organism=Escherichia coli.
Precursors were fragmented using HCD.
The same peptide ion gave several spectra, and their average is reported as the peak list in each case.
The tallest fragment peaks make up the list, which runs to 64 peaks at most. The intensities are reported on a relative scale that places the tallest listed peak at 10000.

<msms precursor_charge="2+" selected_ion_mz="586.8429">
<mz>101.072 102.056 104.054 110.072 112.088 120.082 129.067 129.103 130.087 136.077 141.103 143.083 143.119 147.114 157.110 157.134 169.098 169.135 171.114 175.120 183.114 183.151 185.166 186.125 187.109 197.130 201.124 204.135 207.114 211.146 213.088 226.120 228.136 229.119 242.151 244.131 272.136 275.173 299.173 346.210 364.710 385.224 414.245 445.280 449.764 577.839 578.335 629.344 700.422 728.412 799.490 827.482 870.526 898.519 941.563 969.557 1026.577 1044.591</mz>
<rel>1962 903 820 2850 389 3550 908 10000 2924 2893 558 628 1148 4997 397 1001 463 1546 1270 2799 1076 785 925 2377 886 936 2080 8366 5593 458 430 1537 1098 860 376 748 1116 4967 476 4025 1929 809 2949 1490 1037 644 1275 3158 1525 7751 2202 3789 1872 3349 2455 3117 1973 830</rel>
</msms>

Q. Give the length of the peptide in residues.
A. It has 11 residues.

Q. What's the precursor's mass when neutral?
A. Take the m/z, subtract 1.00728, multiply what remains by 2, and you get 1171.671 Da.

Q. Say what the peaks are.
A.
  101.072 int(AG-CO)
  112.088 imm(R-NH3)
  120.082 imm(F)
  129.067 int(AG)
  129.103 y1-H2O
  130.087 y1-NH3
  143.083 int(AA)
  143.119 int(VA-CO)
  147.114 y1
  171.114 int(VA)
  183.151 int(LP-CO)
  186.125 y2-H2O
  187.109 y2-NH3
  201.124 int(DL-CO)
  204.135 y2
  211.146 int(LP)
  229.119 int(DL)
  242.151 int(VAA)
  272.136 b2
  275.173 y3
  299.173 int(VAAG)
  346.210 y4
  364.710 b6++
  385.224 b3
  414.245 b7++
  445.280 y5
  449.764 b8++
  577.839 prec-H2O++
  578.335 prec-NH3++
  629.344 b5
  700.422 a6
  728.412 b6
  799.490 a7
  827.482 b7
  870.526 a8
  898.519 b8
  941.563 a9
  969.557 b9
  1026.577 b10

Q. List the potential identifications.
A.
#1 RDLPFVVAAGK (almost certain, 99%)

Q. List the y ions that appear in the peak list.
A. y1, y2, y3, y4 and y5.

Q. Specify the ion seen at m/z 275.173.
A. The signal at m/z 275.173 corresponds to y3, namely the last 3 residues (AGK), charge 1+.